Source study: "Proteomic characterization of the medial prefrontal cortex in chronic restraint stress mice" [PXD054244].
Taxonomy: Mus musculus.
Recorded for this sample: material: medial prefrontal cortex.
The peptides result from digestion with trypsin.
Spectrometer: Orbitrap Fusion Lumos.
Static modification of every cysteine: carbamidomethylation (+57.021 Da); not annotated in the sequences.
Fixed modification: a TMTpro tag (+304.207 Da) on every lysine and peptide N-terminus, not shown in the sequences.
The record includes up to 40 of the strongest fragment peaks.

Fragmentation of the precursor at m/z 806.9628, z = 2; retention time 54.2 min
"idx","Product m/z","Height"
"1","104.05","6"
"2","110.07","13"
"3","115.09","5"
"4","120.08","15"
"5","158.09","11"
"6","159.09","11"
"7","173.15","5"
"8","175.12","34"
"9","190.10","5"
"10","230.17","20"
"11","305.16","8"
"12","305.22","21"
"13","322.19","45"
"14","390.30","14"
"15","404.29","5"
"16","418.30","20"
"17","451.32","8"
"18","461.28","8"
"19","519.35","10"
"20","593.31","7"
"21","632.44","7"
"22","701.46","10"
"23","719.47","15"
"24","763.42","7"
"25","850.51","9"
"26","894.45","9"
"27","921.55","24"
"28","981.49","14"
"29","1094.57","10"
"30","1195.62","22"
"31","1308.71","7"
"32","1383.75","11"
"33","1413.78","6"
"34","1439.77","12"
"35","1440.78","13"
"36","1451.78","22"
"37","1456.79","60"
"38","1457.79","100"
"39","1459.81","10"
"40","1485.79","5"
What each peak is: 175.12: y1 +R, 322.19: y2 +F, 593.31: y5 +AAE, 763.42: y7 +AV, 894.45: y8 +M, 981.49: y9 +S, 1094.57: y10 +L, 1195.62: y11 +T, 418.30: b1 +L, 519.35: b2 +T, 632.44: b3 +L, 719.47: b4 +S, 850.51: b5 +M, 921.55: b6 +A, 158.09: y1-NH3, 305.16: y2-NH3, 701.46: b4-H2O, 390.30: a1, 104.05: imm. M, 120.08: imm. F, 305.22: cleaved tag
Candidate sequences:
1. LTLSMAVAAEFR 0.99
Molecular formula: C66[13C]7H122N16[15N]2O20S
Monoisotopic mass: 1611.8979 Da
Taxon: Mus musculus
Residues the ladder does not order: A8-E10